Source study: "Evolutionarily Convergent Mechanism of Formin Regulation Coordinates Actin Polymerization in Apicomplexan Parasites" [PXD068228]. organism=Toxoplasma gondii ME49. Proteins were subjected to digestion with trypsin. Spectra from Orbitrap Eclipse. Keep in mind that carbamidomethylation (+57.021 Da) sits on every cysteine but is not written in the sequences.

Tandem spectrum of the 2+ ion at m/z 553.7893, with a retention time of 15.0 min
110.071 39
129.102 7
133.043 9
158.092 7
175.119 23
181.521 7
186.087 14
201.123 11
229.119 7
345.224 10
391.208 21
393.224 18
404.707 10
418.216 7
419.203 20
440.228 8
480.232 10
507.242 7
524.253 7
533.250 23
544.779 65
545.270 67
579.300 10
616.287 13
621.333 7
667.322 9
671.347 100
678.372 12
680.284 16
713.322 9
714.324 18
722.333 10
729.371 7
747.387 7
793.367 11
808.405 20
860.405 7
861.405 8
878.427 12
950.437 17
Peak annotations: 175.119 y1, 345.224 y3, 671.347 y6, 808.405 y7, 404.707 y7++, 186.087 b2, 418.216 b4-H2O, 419.203 b4-NH3, 158.092 a2, 544.779 parent-H2O++, 545.270 parent-NH3++, 110.071 Imm-H
Possible sequences:
1. QGLHPNDVAR [almost certain]
Mods: none
Precursor mass error: +1.1 ppm
Explained intensity: 55%
Bonds covered: 5 of 9
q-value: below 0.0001
Protein: CCT-theta (TGME49_287500, S8F8T7)
Location: 118-127
Organism: Toxoplasma gondii
Precursor neutral mass: 1105.564 Da